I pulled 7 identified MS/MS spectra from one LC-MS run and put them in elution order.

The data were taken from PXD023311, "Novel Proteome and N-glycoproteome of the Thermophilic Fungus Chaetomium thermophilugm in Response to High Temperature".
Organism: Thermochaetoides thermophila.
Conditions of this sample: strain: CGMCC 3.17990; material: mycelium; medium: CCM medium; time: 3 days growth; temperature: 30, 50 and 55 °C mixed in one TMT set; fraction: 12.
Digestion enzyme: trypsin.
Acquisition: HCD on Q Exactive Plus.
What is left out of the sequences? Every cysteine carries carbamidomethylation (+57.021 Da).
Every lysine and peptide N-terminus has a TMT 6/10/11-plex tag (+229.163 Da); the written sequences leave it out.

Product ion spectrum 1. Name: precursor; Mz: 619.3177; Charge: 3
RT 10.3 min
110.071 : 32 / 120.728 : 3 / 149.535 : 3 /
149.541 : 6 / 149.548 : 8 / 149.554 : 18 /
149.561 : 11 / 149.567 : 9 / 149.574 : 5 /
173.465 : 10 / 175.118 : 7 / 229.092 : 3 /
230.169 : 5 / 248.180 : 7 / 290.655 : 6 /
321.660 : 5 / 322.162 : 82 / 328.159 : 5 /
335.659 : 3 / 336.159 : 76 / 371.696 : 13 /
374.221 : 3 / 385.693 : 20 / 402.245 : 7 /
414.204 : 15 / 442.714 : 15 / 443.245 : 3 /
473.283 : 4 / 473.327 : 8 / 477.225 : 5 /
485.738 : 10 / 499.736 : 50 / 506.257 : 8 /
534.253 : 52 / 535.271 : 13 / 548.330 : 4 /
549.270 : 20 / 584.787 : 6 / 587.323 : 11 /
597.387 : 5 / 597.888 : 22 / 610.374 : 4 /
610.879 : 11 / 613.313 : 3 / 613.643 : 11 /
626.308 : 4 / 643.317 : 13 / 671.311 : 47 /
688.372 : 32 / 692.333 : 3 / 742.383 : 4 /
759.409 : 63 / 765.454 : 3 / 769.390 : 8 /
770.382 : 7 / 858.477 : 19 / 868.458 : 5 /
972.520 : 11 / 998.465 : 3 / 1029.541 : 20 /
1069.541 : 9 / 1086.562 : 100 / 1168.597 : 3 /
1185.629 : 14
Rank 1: GSCHVGGNVATNAGGLR, 0.99
Molecular formula: C72[13C]4H127N26[15N]O25S
Intensity explained: 73%
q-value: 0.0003
From protein: D-2-hydroxyglutarate dehydrogenase, mitochondrial (CTHT_0069840, G0SHF5)
Protein positions: 220-236
Species: Chaetomium thermophilum
Annotated peaks:
110.071 : 32 <Imm-H> / 120.728 : 3 <?> / 149.535 : 3 <?> /
149.541 : 6 <?> / 149.548 : 8 <?> / 149.554 : 18 <?> /
149.561 : 11 <?> / 149.567 : 9 <?> / 149.574 : 5 <?> /
173.465 : 10 <?> / 175.118 : 7 <y1> / 229.092 : 3 <int GGN> /
230.169 : 5 <whole tag> / 248.180 : 7 <?> / 290.655 : 6 <?> /
321.660 : 5 <?> / 322.162 : 82 <?> / 328.159 : 5 <int VGGN> /
335.659 : 3 <?> / 336.159 : 76 <b4++> / 371.696 : 13 <y8-NH3++> /
374.221 : 3 <b2> / 385.693 : 20 <b5++> / 402.245 : 7 <y4> /
414.204 : 15 <b6++> / 442.714 : 15 <b7++> / 443.245 : 3 <?> /
473.283 : 4 <y5> / 473.327 : 8 <?> / 477.225 : 5 <?> /
485.738 : 10 <?> / 499.736 : 50 <b8++> / 506.257 : 8 <a3> /
534.253 : 52 <b3> / 535.271 : 13 <y12-NH3++> / 548.330 : 4 <?> /
549.270 : 20 <b9++> / 584.787 : 6 <b10++> / 587.323 : 11 <y6> /
597.387 : 5 <?> / 597.888 : 22 <?> / 610.374 : 4 <?> /
610.879 : 11 <?> / 613.313 : 3 <precursor-H2O+++> / 613.643 : 11 <precursor-NH3+++> /
626.308 : 4 <b11-H2O++> / 643.317 : 13 <a4> / 671.311 : 47 <b4> /
688.372 : 32 <y7> / 692.333 : 3 <b12++> / 742.383 : 4 <y8-NH3> /
759.409 : 63 <y8> / 765.454 : 3 <?> / 769.390 : 8 <?> /
770.382 : 7 <b5> / 858.477 : 19 <y9> / 868.458 : 5 <?> /
972.520 : 11 <y10> / 998.465 : 3 <b8> / 1029.541 : 20 <y11> /
1069.541 : 9 <y12-NH3> / 1086.562 : 100 <y12> / 1168.597 : 3 <y13-NH3> /
1185.629 : 14 <y13>

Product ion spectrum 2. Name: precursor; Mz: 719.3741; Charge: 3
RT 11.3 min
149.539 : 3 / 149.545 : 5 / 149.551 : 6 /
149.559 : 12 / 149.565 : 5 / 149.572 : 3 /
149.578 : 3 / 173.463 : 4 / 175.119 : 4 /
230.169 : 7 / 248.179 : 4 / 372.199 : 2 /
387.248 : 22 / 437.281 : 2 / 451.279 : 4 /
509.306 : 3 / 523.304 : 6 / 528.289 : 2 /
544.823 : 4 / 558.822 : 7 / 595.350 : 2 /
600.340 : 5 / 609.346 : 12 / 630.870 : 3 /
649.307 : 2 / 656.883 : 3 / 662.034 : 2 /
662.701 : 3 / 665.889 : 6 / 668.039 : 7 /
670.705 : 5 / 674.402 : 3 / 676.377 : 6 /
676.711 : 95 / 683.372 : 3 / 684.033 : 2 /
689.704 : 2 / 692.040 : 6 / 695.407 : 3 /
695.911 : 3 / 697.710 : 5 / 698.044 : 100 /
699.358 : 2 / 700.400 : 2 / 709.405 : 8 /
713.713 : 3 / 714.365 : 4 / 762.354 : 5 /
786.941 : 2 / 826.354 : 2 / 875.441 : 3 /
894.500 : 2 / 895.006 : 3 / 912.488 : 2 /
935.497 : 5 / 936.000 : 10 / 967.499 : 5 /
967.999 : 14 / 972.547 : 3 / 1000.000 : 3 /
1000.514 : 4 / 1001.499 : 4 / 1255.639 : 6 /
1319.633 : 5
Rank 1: AKDGAGSATLSM[Oxidation]AM[Oxidation]AGAR, 0.90
Molecular formula: C82[13C]8H156N24[15N]2O30S2
Intensity explained: 42%
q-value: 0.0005
From protein: Malate dehydrogenase (CTHT_0032190, G0S4Z3)
Protein positions: 233-250
Species: Chaetomium thermophilum
Annotated peaks:
149.539 : 3 <?> / 149.545 : 5 <?> / 149.551 : 6 <?> /
149.559 : 12 <?> / 149.565 : 5 <?> / 149.572 : 3 <?> /
149.578 : 3 <?> / 173.463 : 4 <?> / 175.119 : 4 <y1> /
230.169 : 7 <whole tag> / 248.179 : 4 <?> / 372.199 : 2 <?> /
387.248 : 22 <b3++> / 437.281 : 2 <?> / 451.279 : 4 <b5++> /
509.306 : 3 <?> / 523.304 : 6 <b7++> / 528.289 : 2 <y6-CH4SO> /
544.823 : 4 <?> / 558.822 : 7 <b8++> / 595.350 : 2 <?> /
600.340 : 5 <b9-H2O++> / 609.346 : 12 <b9++> / 630.870 : 3 <?> /
649.307 : 2 <?> / 656.883 : 3 <b10-H2O++> / 662.034 : 2 <?> /
662.701 : 3 <?> / 665.889 : 6 <b10++> / 668.039 : 7 <?> /
670.705 : 5 <?> / 674.402 : 3 <?> / 676.377 : 6 <?> /
676.711 : 95 <?> / 683.372 : 3 <?> / 684.033 : 2 <?> /
689.704 : 2 <?> / 692.040 : 6 <?> / 695.407 : 3 <?> /
695.911 : 3 <?> / 697.710 : 5 <?> / 698.044 : 100 <precursor-CH4SO+++> /
699.358 : 2 <?> / 700.400 : 2 <b11-H2O++> / 709.405 : 8 <b11++> /
713.713 : 3 <?> / 714.365 : 4 <?> / 762.354 : 5 <y8-CH4SO> /
786.941 : 2 <?> / 826.354 : 2 <y8> / 875.441 : 3 <y9-CH4SO> /
894.500 : 2 <?> / 895.006 : 3 <?> / 912.488 : 2 <?> /
935.497 : 5 <?> / 936.000 : 10 <?> / 967.499 : 5 <?> /
967.999 : 14 <?> / 972.547 : 3 <?> / 1000.000 : 3 <?> /
1000.514 : 4 <?> / 1001.499 : 4 <?> / 1255.639 : 6 <?> /
1319.633 : 5 <y15-CH4SO>

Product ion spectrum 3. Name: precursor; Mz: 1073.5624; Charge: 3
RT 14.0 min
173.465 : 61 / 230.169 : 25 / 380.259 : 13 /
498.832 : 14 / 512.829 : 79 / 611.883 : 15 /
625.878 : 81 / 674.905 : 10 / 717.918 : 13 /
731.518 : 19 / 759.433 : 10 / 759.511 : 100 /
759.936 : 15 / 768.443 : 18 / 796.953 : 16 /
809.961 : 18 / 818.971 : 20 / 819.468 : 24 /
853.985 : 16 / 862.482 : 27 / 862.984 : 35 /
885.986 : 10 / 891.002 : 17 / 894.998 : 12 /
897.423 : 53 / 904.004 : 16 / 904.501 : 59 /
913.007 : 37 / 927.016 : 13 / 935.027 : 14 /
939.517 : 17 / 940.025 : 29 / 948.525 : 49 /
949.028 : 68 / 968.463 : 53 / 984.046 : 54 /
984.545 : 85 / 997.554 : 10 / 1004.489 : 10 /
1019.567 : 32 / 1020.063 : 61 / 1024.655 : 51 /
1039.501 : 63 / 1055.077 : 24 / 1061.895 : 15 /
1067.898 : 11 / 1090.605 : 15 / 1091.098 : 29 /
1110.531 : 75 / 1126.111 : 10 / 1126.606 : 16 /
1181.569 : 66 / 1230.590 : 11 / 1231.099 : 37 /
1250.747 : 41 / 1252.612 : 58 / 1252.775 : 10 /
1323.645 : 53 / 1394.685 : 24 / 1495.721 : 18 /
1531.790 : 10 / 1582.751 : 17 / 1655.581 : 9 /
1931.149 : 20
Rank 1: TAKPPAPEPSTTSTAAAAAAAGSSTTTTSR, 0.99
Molecular formula: C129[13C]8H230N36[15N]2O50
Intensity explained: 84%
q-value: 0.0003
From protein: Chromatin modification-related protein (CTHT_0006750, G0RYH9)
Protein positions: 439-468
Species: Chaetomium thermophilum
Annotated peaks:
173.465 : 61 <?> / 230.169 : 25 <whole tag> / 380.259 : 13 <b3++> /
498.832 : 14 <?> / 512.829 : 79 <b6++> / 611.883 : 15 <?> /
625.878 : 81 <b8++> / 674.905 : 10 <?> / 717.918 : 13 <b10++> /
731.518 : 19 <a3> / 759.433 : 10 <b11-H2O++> / 759.511 : 100 <b3> /
759.936 : 15 <b11-NH3++> / 768.443 : 18 <b11++> / 796.953 : 16 <?> /
809.961 : 18 <b12-H2O++> / 818.971 : 20 <b12++> / 819.468 : 24 <b12++ M+1> /
853.985 : 16 <?> / 862.482 : 27 <b13++> / 862.984 : 35 <b13++ M+1> /
885.986 : 10 <?> / 891.002 : 17 <?> / 894.998 : 12 <?> /
897.423 : 53 <y9> / 904.004 : 16 <b14-H2O++> / 904.501 : 59 <b14-NH3++> /
913.007 : 37 <b14++> / 927.016 : 13 <?> / 935.027 : 14 <?> /
939.517 : 17 <b15-H2O++> / 940.025 : 29 <b15-NH3++> / 948.525 : 49 <b15++> /
949.028 : 68 <b15++ M+1> / 968.463 : 53 <y10> / 984.046 : 54 <b16++> /
984.545 : 85 <b16++ M+1> / 997.554 : 10 <?> / 1004.489 : 10 <?> /
1019.567 : 32 <b17++> / 1020.063 : 61 <b17++ M+1> / 1024.655 : 51 <b6> /
1039.501 : 63 <y11> / 1055.077 : 24 <b18++> / 1061.895 : 15 <?> /
1067.898 : 11 <precursor-NH3+++> / 1090.605 : 15 <b19++> / 1091.098 : 29 <b19++ M+1> /
1110.531 : 75 <y12> / 1126.111 : 10 <b20++> / 1126.606 : 16 <b20++ M+1> /
1181.569 : 66 <y13> / 1230.590 : 11 <y27++> / 1231.099 : 37 <?> /
1250.747 : 41 <b8> / 1252.612 : 58 <y14> / 1252.775 : 10 <?> /
1323.645 : 53 <y15> / 1394.685 : 24 <y16> / 1495.721 : 18 <y17> /
1531.790 : 10 <?> / 1582.751 : 17 <y18> / 1655.581 : 9 <?> /
1931.149 : 20 <?>

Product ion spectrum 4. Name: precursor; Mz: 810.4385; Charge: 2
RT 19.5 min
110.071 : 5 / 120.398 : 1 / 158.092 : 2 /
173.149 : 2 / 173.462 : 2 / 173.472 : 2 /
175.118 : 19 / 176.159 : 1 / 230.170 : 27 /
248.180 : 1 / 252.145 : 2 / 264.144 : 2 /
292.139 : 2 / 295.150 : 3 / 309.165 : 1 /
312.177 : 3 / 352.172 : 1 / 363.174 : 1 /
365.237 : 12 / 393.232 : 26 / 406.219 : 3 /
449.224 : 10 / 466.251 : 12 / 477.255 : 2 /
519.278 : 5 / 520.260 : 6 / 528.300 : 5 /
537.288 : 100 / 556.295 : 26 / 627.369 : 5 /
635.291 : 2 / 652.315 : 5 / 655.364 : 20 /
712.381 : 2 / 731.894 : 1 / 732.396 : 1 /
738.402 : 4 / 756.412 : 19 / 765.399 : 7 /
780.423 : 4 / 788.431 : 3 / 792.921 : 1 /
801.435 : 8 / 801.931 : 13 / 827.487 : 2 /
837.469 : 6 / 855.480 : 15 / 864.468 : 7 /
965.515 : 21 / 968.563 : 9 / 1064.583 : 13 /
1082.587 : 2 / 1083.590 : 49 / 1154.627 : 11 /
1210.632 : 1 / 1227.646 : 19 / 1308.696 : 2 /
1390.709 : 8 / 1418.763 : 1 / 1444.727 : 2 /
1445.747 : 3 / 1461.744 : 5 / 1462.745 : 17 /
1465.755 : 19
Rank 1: YYVTVIDAPGHR, 0.99
Molecular formula: C72[13C]4H115N18[15N]O20
Intensity explained: 84%
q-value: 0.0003
From protein: Elongation factor 1-alpha (CTHT_0012210, G0S136)
Protein positions: 86-97
Species: Chaetomium thermophilum
Annotated peaks:
110.071 : 5 <Imm-H> / 120.398 : 1 <?> / 158.092 : 2 <y1-NH3> /
173.149 : 2 <?> / 173.462 : 2 <?> / 173.472 : 2 <?> /
175.118 : 19 <y1> / 176.159 : 1 <?> / 230.170 : 27 <whole tag> /
248.180 : 1 <?> / 252.145 : 2 <?> / 264.144 : 2 <?> /
292.139 : 2 <int PGH> / 295.150 : 3 <y2-NH3> / 309.165 : 1 <?> /
312.177 : 3 <y2> / 352.172 : 1 <y3-NH3> / 363.174 : 1 <int APGH> /
365.237 : 12 <a1> / 393.232 : 26 <b1> / 406.219 : 3 <?> /
449.224 : 10 <y4-NH3> / 466.251 : 12 <y4> / 477.255 : 2 <?> /
519.278 : 5 <?> / 520.260 : 6 <y5-NH3> / 528.300 : 5 <a2> /
537.288 : 100 <y5> / 556.295 : 26 <b2> / 627.369 : 5 <a3> /
635.291 : 2 <y6-NH3> / 652.315 : 5 <y6> / 655.364 : 20 <b3> /
712.381 : 2 <?> / 731.894 : 1 <?> / 732.396 : 1 <?> /
738.402 : 4 <b4-H2O> / 756.412 : 19 <b4> / 765.399 : 7 <y7> /
780.423 : 4 <?> / 788.431 : 3 <?> / 792.921 : 1 <?> /
801.435 : 8 <precursor-H2O++> / 801.931 : 13 <precursor-NH3++> / 827.487 : 2 <a5> /
837.469 : 6 <b5-H2O> / 855.480 : 15 <b5> / 864.468 : 7 <y8> /
965.515 : 21 <y9> / 968.563 : 9 <b6> / 1064.583 : 13 <y10> /
1082.587 : 2 <?> / 1083.590 : 49 <b7> / 1154.627 : 11 <b8> /
1210.632 : 1 <?> / 1227.646 : 19 <y11> / 1308.696 : 2 <b10> /
1390.709 : 8 <?> / 1418.763 : 1 <?> / 1444.727 : 2 <?> /
1445.747 : 3 <b11> / 1461.744 : 5 <?> / 1462.745 : 17 <?> /
1465.755 : 19 <?>

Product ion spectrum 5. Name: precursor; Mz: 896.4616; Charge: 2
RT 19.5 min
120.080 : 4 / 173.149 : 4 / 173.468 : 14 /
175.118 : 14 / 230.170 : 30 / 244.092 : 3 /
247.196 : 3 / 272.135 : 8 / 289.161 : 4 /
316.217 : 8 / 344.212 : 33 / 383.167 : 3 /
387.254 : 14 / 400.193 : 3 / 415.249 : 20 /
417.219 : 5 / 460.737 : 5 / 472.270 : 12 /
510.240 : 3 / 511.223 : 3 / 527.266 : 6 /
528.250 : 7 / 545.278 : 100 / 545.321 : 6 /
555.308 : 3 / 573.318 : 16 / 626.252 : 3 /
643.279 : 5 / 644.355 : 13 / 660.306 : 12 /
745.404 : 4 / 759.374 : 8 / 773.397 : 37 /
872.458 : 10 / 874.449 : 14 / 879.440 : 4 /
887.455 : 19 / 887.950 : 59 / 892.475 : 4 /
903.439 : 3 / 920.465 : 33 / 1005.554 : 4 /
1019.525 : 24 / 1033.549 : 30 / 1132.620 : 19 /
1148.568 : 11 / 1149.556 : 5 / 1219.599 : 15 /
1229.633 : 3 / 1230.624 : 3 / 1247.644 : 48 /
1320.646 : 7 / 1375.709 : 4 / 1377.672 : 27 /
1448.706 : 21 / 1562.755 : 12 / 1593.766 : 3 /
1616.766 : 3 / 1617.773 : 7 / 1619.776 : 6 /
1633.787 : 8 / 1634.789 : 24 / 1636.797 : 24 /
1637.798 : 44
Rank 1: NAGTAEFLVDQQNR, 0.99
Molecular formula: C73[13C]4H123N22[15N]O26
Intensity explained: 79%
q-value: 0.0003
From protein: Pyruvate carboxylase (CTHT_0073000, G0SHQ5)
Protein positions: 309-322
Species: Chaetomium thermophilum
Annotated peaks:
120.080 : 4 <Imm-F> / 173.149 : 4 <?> / 173.468 : 14 <?> /
175.118 : 14 <y1> / 230.170 : 30 <whole tag> / 244.092 : 3 <int DQ> /
247.196 : 3 <?> / 272.135 : 8 <y2-NH3> / 289.161 : 4 <y2> /
316.217 : 8 <a1> / 344.212 : 33 <b1> / 383.167 : 3 <?> /
387.254 : 14 <a2> / 400.193 : 3 <y3-NH3> / 415.249 : 20 <b2> /
417.219 : 5 <y3> / 460.737 : 5 <?> / 472.270 : 12 <b3> /
510.240 : 3 <?> / 511.223 : 3 <?> / 527.266 : 6 <y4-H2O> /
528.250 : 7 <y4-NH3> / 545.278 : 100 <y4> / 545.321 : 6 <a4> /
555.308 : 3 <b4-H2O> / 573.318 : 16 <b4> / 626.252 : 3 <?> /
643.279 : 5 <y5-NH3> / 644.355 : 13 <b5> / 660.306 : 12 <y5> /
745.404 : 4 <a6> / 759.374 : 8 <y6> / 773.397 : 37 <b6> /
872.458 : 10 <y7> / 874.449 : 14 <?> / 879.440 : 4 <?> /
887.455 : 19 <precursor-H2O++> / 887.950 : 59 <precursor-NH3++> / 892.475 : 4 <a7> /
903.439 : 3 <b7-NH3> / 920.465 : 33 <b7> / 1005.554 : 4 <a8> /
1019.525 : 24 <y8> / 1033.549 : 30 <b8> / 1132.620 : 19 <b9> /
1148.568 : 11 <y9> / 1149.556 : 5 <?> / 1219.599 : 15 <y10> /
1229.633 : 3 <b10-H2O> / 1230.624 : 3 <b10-NH3> / 1247.644 : 48 <b10> /
1320.646 : 7 <y11> / 1375.709 : 4 <b11> / 1377.672 : 27 <y12> /
1448.706 : 21 <y13> / 1562.755 : 12 <?> / 1593.766 : 3 <?> /
1616.766 : 3 <?> / 1617.773 : 7 <?> / 1619.776 : 6 <?> /
1633.787 : 8 <?> / 1634.789 : 24 <?> / 1636.797 : 24 <?> /
1637.798 : 44 <?>

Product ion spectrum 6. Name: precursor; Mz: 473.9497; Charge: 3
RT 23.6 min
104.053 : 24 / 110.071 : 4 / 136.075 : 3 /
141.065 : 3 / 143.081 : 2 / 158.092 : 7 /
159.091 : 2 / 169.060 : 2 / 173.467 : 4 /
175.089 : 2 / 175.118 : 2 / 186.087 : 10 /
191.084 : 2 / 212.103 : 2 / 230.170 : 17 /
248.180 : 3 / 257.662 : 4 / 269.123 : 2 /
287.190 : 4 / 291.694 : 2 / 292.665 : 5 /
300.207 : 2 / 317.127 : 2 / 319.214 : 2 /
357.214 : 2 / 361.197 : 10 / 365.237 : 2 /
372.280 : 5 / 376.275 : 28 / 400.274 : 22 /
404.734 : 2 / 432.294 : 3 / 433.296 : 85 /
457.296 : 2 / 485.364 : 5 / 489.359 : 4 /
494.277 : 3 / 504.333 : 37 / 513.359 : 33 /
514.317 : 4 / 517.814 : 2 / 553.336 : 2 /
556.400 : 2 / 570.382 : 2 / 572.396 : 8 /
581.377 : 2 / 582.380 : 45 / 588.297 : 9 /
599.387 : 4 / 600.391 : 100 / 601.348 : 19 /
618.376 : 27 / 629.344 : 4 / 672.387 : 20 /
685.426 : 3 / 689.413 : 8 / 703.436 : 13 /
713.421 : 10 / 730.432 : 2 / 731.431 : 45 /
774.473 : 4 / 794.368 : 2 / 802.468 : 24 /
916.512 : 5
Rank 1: GLLSMANAGK, 0.99
Molecular formula: C56[13C]8H112N14[15N]2O17S
Intensity explained: 85%
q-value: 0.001
From protein: Peptidyl-prolyl cis-trans isomerase (CTHT_0027920, G0S7F1)
Protein positions: 127-136
Species: Chaetomium thermophilum
Annotated peaks:
104.053 : 24 <Imm-M> / 110.071 : 4 <?> / 136.075 : 3 <?> /
141.065 : 3 <?> / 143.081 : 2 <?> / 158.092 : 7 <int AN-CO> /
159.091 : 2 <?> / 169.060 : 2 <?> / 173.467 : 4 <?> /
175.089 : 2 <?> / 175.118 : 2 <?> / 186.087 : 10 <int AN> /
191.084 : 2 <?> / 212.103 : 2 <?> / 230.170 : 17 <whole tag> /
248.180 : 3 <?> / 257.662 : 4 <?> / 269.123 : 2 <?> /
287.190 : 4 <b1> / 291.694 : 2 <?> / 292.665 : 5 <?> /
300.207 : 2 <?> / 317.127 : 2 <int MAN> / 319.214 : 2 <?> /
357.214 : 2 <?> / 361.197 : 10 <?> / 365.237 : 2 <?> /
372.280 : 5 <a2> / 376.275 : 28 <y1> / 400.274 : 22 <b2> /
404.734 : 2 <?> / 432.294 : 3 <?> / 433.296 : 85 <y2> /
457.296 : 2 <?> / 485.364 : 5 <a3> / 489.359 : 4 <?> /
494.277 : 3 <?> / 504.333 : 37 <y3> / 513.359 : 33 <b3> /
514.317 : 4 <?> / 517.814 : 2 <?> / 553.336 : 2 <?> /
556.400 : 2 <?> / 570.382 : 2 <?> / 572.396 : 8 <a4> /
581.377 : 2 <?> / 582.380 : 45 <b4-H2O> / 588.297 : 9 <?> /
599.387 : 4 <?> / 600.391 : 100 <b4> / 601.348 : 19 <y4-NH3> /
618.376 : 27 <y4> / 629.344 : 4 <?> / 672.387 : 20 <y5-NH3> /
685.426 : 3 <?> / 689.413 : 8 <y5> / 703.436 : 13 <a5> /
713.421 : 10 <b5-H2O> / 730.432 : 2 <?> / 731.431 : 45 <b5> /
774.473 : 4 <a6> / 794.368 : 2 <?> / 802.468 : 24 <b6> /
916.512 : 5 <b7>

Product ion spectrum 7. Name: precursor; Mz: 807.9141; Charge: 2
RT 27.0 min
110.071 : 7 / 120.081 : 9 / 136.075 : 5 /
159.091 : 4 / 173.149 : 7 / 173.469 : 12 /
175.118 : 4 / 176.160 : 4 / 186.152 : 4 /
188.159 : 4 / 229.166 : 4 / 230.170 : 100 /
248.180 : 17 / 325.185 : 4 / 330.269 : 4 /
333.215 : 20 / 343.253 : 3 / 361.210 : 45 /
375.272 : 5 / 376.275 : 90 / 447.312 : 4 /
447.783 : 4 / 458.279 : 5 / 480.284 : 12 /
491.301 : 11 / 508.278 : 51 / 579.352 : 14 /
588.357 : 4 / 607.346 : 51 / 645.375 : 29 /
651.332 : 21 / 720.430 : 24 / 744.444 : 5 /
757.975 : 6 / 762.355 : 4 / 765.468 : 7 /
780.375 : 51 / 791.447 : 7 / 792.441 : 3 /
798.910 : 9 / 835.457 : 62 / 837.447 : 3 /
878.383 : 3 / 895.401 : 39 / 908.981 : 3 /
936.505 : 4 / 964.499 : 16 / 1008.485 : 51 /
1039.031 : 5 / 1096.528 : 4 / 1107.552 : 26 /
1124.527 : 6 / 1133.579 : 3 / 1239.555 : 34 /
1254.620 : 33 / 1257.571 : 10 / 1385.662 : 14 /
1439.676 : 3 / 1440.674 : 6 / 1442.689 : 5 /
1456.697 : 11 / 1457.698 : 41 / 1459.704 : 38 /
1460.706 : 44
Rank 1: MFVLDECDK, 0.99
Molecular formula: C65[13C]8H117N13[15N]2O21S2
Intensity explained: 69%
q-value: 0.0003
From protein: ATP-dependent RNA helicase SUB2 (CTHT_0012740, G0S189)
Protein positions: 199-207
Species: Chaetomium thermophilum
Annotated peaks:
110.071 : 7 <?> / 120.081 : 9 <Imm-F> / 136.075 : 5 <?> /
159.091 : 4 <?> / 173.149 : 7 <?> / 173.469 : 12 <?> /
175.118 : 4 <?> / 176.160 : 4 <?> / 186.152 : 4 <?> /
188.159 : 4 <?> / 229.166 : 4 <?> / 230.170 : 100 <whole tag> /
248.180 : 17 <?> / 325.185 : 4 <?> / 330.269 : 4 <?> /
333.215 : 20 <a1> / 343.253 : 3 <?> / 361.210 : 45 <b1> /
375.272 : 5 <?> / 376.275 : 90 <y1> / 447.312 : 4 <?> /
447.783 : 4 <?> / 458.279 : 5 <?> / 480.284 : 12 <a2> /
491.301 : 11 <y2> / 508.278 : 51 <b2> / 579.352 : 14 <a3> /
588.357 : 4 <?> / 607.346 : 51 <b3> / 645.375 : 29 <?> /
651.332 : 21 <y3> / 720.430 : 24 <b4> / 744.444 : 5 <?> /
757.975 : 6 <?> / 762.355 : 4 <?> / 765.468 : 7 <?> /
780.375 : 51 <y4> / 791.447 : 7 <?> / 792.441 : 3 <?> /
798.910 : 9 <precursor-H2O++> / 835.457 : 62 <b5> / 837.447 : 3 <?> /
878.383 : 3 <?> / 895.401 : 39 <y5> / 908.981 : 3 <?> /
936.505 : 4 <a6> / 964.499 : 16 <b6> / 1008.485 : 51 <y6> /
1039.031 : 5 <?> / 1096.528 : 4 <a7> / 1107.552 : 26 <y7> /
1124.527 : 6 <b7> / 1133.579 : 3 <?> / 1239.555 : 34 <b8> /
1254.620 : 33 <y8> / 1257.571 : 10 <?> / 1385.662 : 14 <?> /
1439.676 : 3 <?> / 1440.674 : 6 <?> / 1442.689 : 5 <?> /
1456.697 : 11 <?> / 1457.698 : 41 <?> / 1459.704 : 38 <?> /
1460.706 : 44 <?>